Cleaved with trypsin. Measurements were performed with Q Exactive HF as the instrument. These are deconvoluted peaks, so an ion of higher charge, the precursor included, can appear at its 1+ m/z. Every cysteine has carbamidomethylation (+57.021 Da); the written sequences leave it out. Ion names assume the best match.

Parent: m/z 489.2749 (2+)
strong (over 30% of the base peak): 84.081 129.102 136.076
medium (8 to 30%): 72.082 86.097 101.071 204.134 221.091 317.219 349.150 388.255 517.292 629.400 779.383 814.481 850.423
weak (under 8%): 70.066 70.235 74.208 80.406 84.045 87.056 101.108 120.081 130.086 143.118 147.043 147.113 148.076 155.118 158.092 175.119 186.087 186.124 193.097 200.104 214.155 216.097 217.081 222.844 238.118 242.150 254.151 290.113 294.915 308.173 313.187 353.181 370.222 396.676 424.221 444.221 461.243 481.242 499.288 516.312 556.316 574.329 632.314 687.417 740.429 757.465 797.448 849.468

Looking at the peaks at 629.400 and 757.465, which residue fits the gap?
The match is glutamine (Q): gap 128.065, residue mass 128.059.

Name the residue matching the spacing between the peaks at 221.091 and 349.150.
Peak-to-peak difference 128.059; matches glutamine (Q), residue mass 128.059.

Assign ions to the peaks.
147.113	y1
204.134	y2
317.219	y3
388.255	y4
516.312	y5
629.400	y6
757.465	y7
814.481	y8
221.091	b2
349.150	b3
129.102	y1-H2O
130.086	y1-NH3
186.124	y2-H2O
499.288	y5-NH3
740.429	y7-NH3
797.448	y8-NH3
444.221	b4-H2O
193.097	a2
158.092	internal-GQ-CO
186.087	internal-GQ
200.104	internal-QA
214.155	internal-QL-CO
242.150	internal-QL
313.187	internal-LQA
84.045	imm Q-NH3
84.081	imm K-NH3
86.097	imm L/I
101.071	imm Q
101.108	imm K
136.076	imm Y

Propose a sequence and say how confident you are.
YGQLQALGK, confident

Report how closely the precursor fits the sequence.
Computed m/z 489.2744, giving +1.1 ppm error.

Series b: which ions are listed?
b2 and b3.